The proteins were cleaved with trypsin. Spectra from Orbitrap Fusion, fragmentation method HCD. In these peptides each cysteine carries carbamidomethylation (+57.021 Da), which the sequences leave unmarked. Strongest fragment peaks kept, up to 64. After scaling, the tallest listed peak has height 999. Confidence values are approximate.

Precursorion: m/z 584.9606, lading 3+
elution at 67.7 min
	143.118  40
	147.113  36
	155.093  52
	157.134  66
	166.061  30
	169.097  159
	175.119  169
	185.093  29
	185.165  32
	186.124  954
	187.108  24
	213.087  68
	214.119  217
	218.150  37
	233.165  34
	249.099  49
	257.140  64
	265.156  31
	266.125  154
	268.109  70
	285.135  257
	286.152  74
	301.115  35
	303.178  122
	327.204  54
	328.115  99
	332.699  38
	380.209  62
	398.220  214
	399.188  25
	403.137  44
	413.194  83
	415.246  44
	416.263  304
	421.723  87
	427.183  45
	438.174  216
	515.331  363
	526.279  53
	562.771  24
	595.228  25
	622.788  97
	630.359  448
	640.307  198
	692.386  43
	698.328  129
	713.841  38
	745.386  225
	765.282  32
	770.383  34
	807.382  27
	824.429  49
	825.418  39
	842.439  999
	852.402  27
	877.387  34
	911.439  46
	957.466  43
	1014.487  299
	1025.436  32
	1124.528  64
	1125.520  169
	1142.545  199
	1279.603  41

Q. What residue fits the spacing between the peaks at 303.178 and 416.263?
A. The gap amounts to 113.085; the matching residue is leucine or isoleucine (L/I) at residue mass 113.084.

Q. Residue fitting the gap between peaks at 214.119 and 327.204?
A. A difference of 113.085 is observed; it matches leucine or isoleucine (L/I), residue mass 113.084.

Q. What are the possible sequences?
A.
#1 NVIFHQGDPDDVIQR | 99%

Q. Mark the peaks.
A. {"175.119": "y1", "185.093": "internal-DP-CO", "186.124": "a2", "213.087": "internal-DP", "214.119": "b2", "257.140": "internal-FH-CO", "266.125": "internal-HQ", "285.135": "internal-FH", "286.152": "y2-NH3", "301.115": "internal-QGD", "303.178": "y2", "327.204": "b3", "328.115": "internal-DPD", "398.220": "internal-IFH", "413.194": "internal-FHQ", "416.263": "y3", "421.723": "y7²⁺", "427.183": "internal-PDDV", "438.174": "internal-HQGD", "515.331": "y4", "526.279": "internal-IFHQ", "562.771": "y10-H2O²⁺", "630.359": "y5", "640.307": "y11²⁺", "713.841": "y12²⁺", "745.386": "y6", "770.383": "y13²⁺", "824.429": "y7-H2O", "825.418": "y7-NH3", "842.439": "y7", "911.439": "b8", "957.466": "y8", "1014.487": "y9", "1124.528": "y10-H2O", "1125.520": "y10-NH3", "1142.545": "y10", "1279.603": "y11"}

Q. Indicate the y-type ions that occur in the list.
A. y1, y2, y3, y4, y5, y6, y7, y8, y9, y10, y11, y12 and y13.

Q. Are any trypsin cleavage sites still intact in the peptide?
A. Zero missed sites.

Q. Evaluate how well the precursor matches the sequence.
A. Calculation gives m/z 584.9603, hence an error of +0.5 ppm.